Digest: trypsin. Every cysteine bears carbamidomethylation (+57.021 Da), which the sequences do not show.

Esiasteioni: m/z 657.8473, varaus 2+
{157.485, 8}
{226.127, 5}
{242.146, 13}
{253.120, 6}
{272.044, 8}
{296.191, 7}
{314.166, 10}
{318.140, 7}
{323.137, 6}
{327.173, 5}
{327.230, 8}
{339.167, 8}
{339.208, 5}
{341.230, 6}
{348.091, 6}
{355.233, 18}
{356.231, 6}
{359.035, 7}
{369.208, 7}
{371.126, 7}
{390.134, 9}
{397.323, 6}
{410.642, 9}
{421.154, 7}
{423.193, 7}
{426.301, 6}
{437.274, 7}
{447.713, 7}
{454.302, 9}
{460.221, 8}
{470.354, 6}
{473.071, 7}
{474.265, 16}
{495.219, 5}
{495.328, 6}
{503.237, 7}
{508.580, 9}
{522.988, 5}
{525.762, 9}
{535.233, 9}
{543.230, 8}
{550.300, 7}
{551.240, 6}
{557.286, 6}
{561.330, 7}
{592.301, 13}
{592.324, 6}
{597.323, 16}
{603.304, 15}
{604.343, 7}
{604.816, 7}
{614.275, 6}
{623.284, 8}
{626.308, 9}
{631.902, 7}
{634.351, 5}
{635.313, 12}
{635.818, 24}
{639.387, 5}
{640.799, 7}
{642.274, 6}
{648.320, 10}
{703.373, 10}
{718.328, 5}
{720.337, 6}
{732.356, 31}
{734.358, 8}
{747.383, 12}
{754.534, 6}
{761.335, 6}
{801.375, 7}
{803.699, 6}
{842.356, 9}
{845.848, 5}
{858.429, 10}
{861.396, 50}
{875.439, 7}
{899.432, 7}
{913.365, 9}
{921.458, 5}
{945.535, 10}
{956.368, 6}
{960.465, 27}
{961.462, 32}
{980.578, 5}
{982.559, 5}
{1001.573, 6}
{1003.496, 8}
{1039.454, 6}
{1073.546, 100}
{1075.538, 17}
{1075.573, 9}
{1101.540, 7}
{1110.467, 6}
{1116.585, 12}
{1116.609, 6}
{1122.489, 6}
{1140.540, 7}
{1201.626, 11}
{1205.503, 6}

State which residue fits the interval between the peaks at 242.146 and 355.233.
A difference of 113.087 is observed; it matches leucine or isoleucine (L/I), residue mass 113.084.

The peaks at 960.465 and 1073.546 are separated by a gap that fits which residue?
A difference of 113.081 is observed; it matches leucine or isoleucine (L/I), residue mass 113.084.

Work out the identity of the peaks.
mz,ion
242.146,b2
355.233,b3
437.274,b4-NH3
454.302,b4
474.265,y4
592.301,y10-H2O^2
603.304,y5
604.816,b10-NH3^2
732.356,y6
861.396,y7
960.465,y8
961.462,y8 iso1
1073.546,y9
1201.626,y10

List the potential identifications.
IQLVEEELDRA
Confidence: near certain, 99%

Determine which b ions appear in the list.
b2, b3 and b4.

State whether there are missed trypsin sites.
After R10; 1 in total.